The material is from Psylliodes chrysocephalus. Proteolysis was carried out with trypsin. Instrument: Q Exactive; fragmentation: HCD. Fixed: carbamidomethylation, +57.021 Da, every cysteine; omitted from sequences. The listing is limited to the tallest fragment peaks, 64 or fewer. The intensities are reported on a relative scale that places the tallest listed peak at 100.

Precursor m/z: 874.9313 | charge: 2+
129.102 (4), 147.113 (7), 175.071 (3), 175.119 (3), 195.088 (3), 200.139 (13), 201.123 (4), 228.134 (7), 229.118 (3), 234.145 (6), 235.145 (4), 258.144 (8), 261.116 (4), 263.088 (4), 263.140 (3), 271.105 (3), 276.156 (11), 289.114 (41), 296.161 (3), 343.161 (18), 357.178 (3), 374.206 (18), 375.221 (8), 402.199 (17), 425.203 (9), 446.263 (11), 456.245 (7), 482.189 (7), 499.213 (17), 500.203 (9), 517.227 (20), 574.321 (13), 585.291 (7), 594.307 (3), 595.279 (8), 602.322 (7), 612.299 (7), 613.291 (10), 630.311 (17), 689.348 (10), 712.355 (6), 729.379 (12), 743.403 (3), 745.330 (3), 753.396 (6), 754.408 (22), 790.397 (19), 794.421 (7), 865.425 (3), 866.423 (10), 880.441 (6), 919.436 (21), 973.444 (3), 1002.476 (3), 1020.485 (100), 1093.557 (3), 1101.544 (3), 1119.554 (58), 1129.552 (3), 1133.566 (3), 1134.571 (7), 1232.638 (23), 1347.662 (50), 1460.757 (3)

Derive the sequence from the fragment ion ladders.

A neutral mass of 1747.848 Da follows from the precursor at m/z 874.9313 with charge 2+.

The y series goes from the C-terminus, and its starting value is water plus a proton (19.018):
y1 147.113: +128.095 = K
y2 276.156: +129.043 = E
y3 375.221: +99.065 = V
y4 446.263: +71.042 = A
y5 574.321: +128.058 = Q
y6 689.348: +115.027 = D
y7 790.397: +101.049 = T
y8 919.436: +129.039 = E
y9 1020.485: +101.049 = T
y10 1119.554: +99.069 = V
y11 1232.638: +113.084 = L/I
y12 1347.662: +115.024 = D
y13 1460.757: +113.095 = L/I
What remains between the final y ion and the whole peptide (MH+)? 288.10 = a gap that may be C(+57.02) + Q (this step gives no order)

b-ion ladder, read starting at the N-terminus, from a single proton (1.007):
b2 175.071: +174.064 = perhaps S + S
b3 289.114: +114.043 = N
b4 402.199: +113.085 = L/I
b5 517.227: +115.028 = D
b6 630.311: +113.084 = L/I
b7 729.379: +99.068 = V

These steps get as far as <174.064>NLDLVTETDQAVEK, leaving the gaps open. I and L are not distinguished.

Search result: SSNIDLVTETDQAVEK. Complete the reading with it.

The gap of 174.064 is SS, calculated 174.064.
Peptide mass: 1747.848 Da (calculated).

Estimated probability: 99%
Fragment annotation:
* 129.102 = y1-H2O
* 147.113 = y1
* 175.071 = b2
* 200.139 = int NI-CO
* 201.123 = int VT
* 228.134 = int NI
* 229.118 = int ID
* 258.144 = y2-H2O
* 271.105 = b3-H2O
* 276.156 = y2
* 289.114 = b3
* 343.161 = int NID
* 374.206 = a4
* 375.221 = y3
* 402.199 = b4
* 446.263 = y4
* 456.245 = int NIDL
* 499.213 = b5-H2O
* 500.203 = b5-NH3
* 517.227 = b5
* 574.321 = y5
* 612.299 = b6-H2O
* 630.311 = b6
* 689.348 = y6
* 712.355 = b7-NH3
* 729.379 = b7
* 790.397 = y7
* 866.423 = precursor-NH3(2+)
* 919.436 = y8
* 1002.476 = y9-H2O
* 1020.485 = y9
* 1101.544 = y10-H2O
* 1119.554 = y10
* 1232.638 = y11
* 1347.662 = y12
* 1460.757 = y13